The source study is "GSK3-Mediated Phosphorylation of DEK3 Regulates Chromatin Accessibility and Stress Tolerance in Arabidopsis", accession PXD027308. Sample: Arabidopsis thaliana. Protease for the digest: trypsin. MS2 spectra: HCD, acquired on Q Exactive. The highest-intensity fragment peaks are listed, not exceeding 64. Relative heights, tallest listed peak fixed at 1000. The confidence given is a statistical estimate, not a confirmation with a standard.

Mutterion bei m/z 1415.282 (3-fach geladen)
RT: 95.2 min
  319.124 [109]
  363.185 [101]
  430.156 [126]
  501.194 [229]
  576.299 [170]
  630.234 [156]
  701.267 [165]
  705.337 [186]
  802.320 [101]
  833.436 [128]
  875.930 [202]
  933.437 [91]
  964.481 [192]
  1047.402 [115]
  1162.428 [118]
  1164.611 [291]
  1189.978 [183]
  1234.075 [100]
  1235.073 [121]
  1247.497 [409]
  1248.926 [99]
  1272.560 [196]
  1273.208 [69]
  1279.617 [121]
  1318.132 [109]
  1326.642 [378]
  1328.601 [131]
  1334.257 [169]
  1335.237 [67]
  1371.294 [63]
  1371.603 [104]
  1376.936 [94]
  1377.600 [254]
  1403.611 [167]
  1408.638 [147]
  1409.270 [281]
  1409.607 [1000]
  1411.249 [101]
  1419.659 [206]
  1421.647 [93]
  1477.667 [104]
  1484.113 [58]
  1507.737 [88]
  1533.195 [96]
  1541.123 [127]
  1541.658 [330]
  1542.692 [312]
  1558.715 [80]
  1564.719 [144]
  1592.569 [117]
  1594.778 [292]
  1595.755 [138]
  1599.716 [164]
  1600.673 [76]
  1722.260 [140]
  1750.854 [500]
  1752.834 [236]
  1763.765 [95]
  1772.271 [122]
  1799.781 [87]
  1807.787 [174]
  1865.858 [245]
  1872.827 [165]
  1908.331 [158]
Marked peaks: 363.185 [y3+ +ESK], 576.299 [y5+ +NV], 705.337 [y6+ +E], 833.436 [y7+ +K], 964.481 [y8+ +M], 1164.611 [y10+ +TV], 1279.617 [y11+ +D], 1408.638 [y12+ +E], 1507.737 [y13+ +V], 1594.778 [y14+ +S], 1750.854 [y16+ +GV], 875.930 [y16++], 1865.858 [y17+ +D], 933.437 [y17++], 1234.075 [y22++], 1326.642 [y24++ +GK], 1419.659 [y26++ +AD], 1772.271 [y32++], 1807.787 [y33++ +A], 1376.936 [y38+++], 430.156 [b4+], 501.194 [b5+ +A], 630.234 [b6+ +E], 701.267 [b7+ +A], 802.320 [b8+ +T], 1047.402 [b10+ +NM], 1162.428 [b11+ +D], 1592.569 [b15+], 1189.978 [b22++], 1247.497 [b23++ +D], 1318.132 [y24-NH3++], 1533.195 [y28-NH3++], 1763.765 [y32-NH3++], 1409.270 [precursor-H2O+++], 1409.607 [precursor-NH3+++]
Best candidate: DEGQAEATNMDEDADGKKEQTDDGVSVEDTVMKENVESK (high)
PTMs: none | Chemical formula: C168H271N47O77S2 | Theoretical neutral mass: 4242.8176 Da | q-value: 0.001 | Precursor neutral mass: 4242.824 Da | Stretches of unproven order: E2-Q4, N9-M10, E12-D13, A14-D15, G16-K17, K18-D22, G24-V25, T30-V31, N35-V36, E37-K39